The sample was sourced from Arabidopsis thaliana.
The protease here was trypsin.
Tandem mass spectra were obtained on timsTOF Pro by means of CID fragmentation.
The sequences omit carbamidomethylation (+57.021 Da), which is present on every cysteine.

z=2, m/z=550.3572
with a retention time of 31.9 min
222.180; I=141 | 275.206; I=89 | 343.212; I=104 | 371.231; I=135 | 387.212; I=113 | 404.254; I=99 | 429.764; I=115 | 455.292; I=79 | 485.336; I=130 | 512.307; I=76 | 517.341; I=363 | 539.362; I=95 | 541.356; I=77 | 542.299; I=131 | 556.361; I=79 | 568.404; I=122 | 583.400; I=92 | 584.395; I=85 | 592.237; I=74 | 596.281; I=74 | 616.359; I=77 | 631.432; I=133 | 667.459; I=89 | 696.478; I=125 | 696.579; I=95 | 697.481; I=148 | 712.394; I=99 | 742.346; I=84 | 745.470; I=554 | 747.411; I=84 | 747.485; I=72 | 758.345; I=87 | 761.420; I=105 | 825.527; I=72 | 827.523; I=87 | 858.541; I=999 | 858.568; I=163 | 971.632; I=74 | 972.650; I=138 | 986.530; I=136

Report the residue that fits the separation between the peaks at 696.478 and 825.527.
The gap is 129.049, which matches glutamate (E), residue mass 129.043.

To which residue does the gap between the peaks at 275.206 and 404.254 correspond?
With a residue mass of 129.043, glutamate (E) matches the gap of 129.048.

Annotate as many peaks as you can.
y2 275.206, internal LEK 371.231, y3 404.254, y7 2+ 429.764, internal ILDI 455.292, y4 517.341, parent-H2O 2+ 541.356, b5 583.400, b6 696.478, b7 825.527, y7 858.541, y8 971.632

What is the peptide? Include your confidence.
KILDILEKK (98%)

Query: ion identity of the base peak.
The ion at m/z 858.541 is y7, corresponding to the last 7 residues (LDILEKK), charge 1+.

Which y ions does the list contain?
y2, y3, y4, y7 and y8.

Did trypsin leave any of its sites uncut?
n = 2; after K1 and K8.

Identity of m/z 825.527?
m/z 825.527 is identified as b7, representing the first 7 residues (KILDILE), charge 1+.